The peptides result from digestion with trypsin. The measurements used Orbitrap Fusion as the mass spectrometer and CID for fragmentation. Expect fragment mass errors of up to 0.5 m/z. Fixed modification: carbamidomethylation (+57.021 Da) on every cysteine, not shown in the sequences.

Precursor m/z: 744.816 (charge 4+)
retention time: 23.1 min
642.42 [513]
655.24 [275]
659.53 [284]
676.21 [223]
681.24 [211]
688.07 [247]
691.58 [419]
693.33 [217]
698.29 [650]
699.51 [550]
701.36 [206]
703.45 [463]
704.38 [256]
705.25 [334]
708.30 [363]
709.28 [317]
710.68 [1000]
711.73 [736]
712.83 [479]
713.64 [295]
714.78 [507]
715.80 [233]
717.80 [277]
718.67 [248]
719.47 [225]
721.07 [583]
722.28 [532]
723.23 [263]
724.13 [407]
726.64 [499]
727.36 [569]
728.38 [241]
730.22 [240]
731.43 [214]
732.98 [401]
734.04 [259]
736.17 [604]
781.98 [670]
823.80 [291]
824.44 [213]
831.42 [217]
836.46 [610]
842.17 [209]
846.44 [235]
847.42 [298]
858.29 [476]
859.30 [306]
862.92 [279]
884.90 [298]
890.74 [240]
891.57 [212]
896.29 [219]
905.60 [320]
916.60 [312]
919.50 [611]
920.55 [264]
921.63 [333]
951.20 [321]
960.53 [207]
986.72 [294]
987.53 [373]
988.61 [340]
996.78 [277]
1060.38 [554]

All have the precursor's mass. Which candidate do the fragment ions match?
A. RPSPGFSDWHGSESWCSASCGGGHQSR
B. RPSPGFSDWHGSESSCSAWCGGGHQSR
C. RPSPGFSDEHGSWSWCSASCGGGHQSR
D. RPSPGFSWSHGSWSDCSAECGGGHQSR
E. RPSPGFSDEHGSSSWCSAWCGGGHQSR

Option D, RPSPGFSWSHGSWSDCSAECGGGHQSR.

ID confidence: 99%
Fragment ions: 642.42 [b6 or b12++] | 698.29 [y7] | 710.68 [y13++] | 836.46 [b15++] | 858.29 [y8] | 859.30 [y8 iso1] | 916.60 [b16++] | 919.50 [y17++] | 987.53 [y9]